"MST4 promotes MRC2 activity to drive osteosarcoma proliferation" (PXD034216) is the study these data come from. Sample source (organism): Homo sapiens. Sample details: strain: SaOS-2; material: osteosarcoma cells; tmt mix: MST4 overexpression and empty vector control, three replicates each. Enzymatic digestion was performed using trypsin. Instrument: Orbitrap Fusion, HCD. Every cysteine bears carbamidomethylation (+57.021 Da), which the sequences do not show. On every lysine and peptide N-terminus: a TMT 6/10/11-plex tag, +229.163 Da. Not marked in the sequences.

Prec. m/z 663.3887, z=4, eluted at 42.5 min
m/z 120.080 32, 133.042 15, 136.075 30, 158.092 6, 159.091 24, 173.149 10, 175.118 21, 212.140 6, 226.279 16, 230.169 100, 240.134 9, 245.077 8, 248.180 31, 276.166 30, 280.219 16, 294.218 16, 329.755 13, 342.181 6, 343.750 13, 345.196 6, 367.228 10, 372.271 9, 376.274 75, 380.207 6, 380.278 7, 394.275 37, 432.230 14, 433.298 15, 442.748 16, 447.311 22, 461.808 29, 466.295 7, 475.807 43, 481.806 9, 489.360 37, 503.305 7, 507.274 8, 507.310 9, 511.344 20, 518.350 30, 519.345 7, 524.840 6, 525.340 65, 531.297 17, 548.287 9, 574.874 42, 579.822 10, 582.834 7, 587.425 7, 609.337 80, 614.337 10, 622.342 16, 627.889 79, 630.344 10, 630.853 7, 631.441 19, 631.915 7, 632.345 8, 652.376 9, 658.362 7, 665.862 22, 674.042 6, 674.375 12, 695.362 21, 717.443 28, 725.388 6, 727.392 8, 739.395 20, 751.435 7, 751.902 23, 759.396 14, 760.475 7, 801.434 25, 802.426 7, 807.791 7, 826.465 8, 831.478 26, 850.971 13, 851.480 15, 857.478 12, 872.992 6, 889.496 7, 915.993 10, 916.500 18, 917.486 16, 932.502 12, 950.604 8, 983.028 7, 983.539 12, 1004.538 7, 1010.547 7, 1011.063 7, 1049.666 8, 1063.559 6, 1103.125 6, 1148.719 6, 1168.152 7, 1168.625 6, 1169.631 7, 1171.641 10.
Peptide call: KVTYVVIGDGRDEEIAAK
P(correct): 99%
Elemental formula: C110[13C]12H203N26[15N]3O35; Precursor mass error: -2.0 ppm; Bonds covered: 14 of 17; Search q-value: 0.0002; Neutral mass: 2649.526 Da; Stretches of unproven order: G8-D9, G10-R11, D12-E13
Ions assigned: 136.08 imm. Y, 230.17 cleaved tag, 294.22 b(1)^2, 343.75 b(2)^2, 376.27 y(1), 394.28 b(3)^2, 447.31 y(2), 475.81 b(4)^2, 518.35 y(3), 525.34 b(5)^2, 574.87 b(6)^2, 587.43 b(1), 609.34 y(9)^2, 674.04 b(14)^3, 674.38 b(14)^3 M+1, 695.36 y(11)^2, 717.44 b(9)^2, 751.90 y(12)^2, 760.48 y(5), 801.43 y(13)^2, 850.97 y(14)^2, 851.48 y(14)^2 M+1, 872.99 b(12)-17^2, 932.50 y(15)^2, 950.60 b(4), 983.03 y(16)^2, 1004.54 y(7), 1010.55 b(14)^2, 1049.67 b(5)